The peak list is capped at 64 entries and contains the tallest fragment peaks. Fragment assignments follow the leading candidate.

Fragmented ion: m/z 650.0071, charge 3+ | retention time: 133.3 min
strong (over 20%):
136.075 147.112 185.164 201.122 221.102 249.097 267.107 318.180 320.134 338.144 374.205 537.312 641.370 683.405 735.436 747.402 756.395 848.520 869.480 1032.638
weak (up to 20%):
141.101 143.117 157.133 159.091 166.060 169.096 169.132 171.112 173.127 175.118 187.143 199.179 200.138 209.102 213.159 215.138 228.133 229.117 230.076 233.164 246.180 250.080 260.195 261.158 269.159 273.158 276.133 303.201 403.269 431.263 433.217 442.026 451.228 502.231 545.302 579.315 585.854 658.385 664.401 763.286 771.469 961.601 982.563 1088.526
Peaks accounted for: 147.11 -> y1, 246.18 -> y2, 579.32 -> y5, 747.40 -> y7, 374.21 -> y7++, 213.16 -> b2, 1088.53 -> b9, 683.41 -> y7-CH4SO, 185.16 -> a2
Assignment: VLIFQEDNEIPASVM[+15.9949]VK (strong)
PTMs: oxidation on M15; Formula: C87H142N20O28S; Precursor mass error: -1.5 ppm; Explained intensity: 17%; Bonds covered: 6 of 16; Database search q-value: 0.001; From protein: Caveolae associated protein 2a (CAVIN2, A0A671W2Q9); Location: 182-198; Species: Sparus aurata; Observed mass: 1946.999 Da; Order not fixed by the main ion series: V1-L2, I3-E9, P11-A12, S13-M15
Likely interfering peptide: EHALLAFTLGVK, 2+, precursor 649.88. Ions: 267.11 -> b2, 303.20 -> y3, 338.14 -> b3, 451.23 -> b4, 664.40 -> y6, 735.44 -> y7, 848.52 -> y8, 961.60 -> y9, 1032.64 -> y10

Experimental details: Sample source (organism): Sparus aurata. Digestion protease: trypsin. Data acquired on Q Exactive.